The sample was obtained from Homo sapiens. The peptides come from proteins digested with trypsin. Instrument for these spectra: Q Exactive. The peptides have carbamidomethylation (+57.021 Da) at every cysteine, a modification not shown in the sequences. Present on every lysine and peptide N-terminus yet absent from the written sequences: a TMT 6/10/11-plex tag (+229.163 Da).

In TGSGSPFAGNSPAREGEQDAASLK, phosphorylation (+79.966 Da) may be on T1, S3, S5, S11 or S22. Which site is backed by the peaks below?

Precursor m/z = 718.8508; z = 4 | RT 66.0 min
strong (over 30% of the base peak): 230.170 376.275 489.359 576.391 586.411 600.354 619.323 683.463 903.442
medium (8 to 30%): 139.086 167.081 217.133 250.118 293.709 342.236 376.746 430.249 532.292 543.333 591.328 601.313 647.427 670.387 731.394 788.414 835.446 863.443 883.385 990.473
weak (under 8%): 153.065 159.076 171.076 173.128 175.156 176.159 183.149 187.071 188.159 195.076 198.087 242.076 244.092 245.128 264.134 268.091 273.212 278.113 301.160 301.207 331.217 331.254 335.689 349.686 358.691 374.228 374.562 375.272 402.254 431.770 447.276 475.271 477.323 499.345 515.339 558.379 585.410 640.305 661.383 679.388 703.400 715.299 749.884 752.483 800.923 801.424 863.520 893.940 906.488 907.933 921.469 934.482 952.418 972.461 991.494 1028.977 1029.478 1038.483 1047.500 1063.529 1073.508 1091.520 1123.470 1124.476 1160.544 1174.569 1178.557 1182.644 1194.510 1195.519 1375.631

S11, not S5, is consistent with b5 at 619.323, b7 at 863.443 and b8 at 934.482. Agreement with b4 at 532.292, b5 at 619.323 and b7 at 863.443 is found for S11 but not for S3. The ion evidence from b4 at 532.292, b5 at 619.323 and b7 at 863.443 matches a modified S11 and not a modification on T1. It is on S11, making the peptide TGSGSPFAGNS[+79.9663]PAREGEQDAASLK.

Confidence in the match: confident, 99%
Assignments: 376.28 is y1, 489.36 is y2, 576.39 is y3, 647.43 is y4, 800.92 is y13²⁺, 331.22 is b1, 475.27 is b3, 532.29 is b4, 619.32 is b5, 863.44 is b7, 934.48 is b8, 991.49 is b9, 558.38 is y3-H2O, 601.31 is b5-H2O, 1174.57 is b11-H3PO4, 749.88 is b14-H3PO4²⁺, 883.39 is b16-NH3²⁺, 1028.98 is b19-H3PO4²⁺, 447.28 is a3, 591.33 is a5, 835.45 is a7, 906.49 is a8, 640.31 is internal-PAREGE, 230.17 is whole tag, 801.42 is y13²⁺ M+1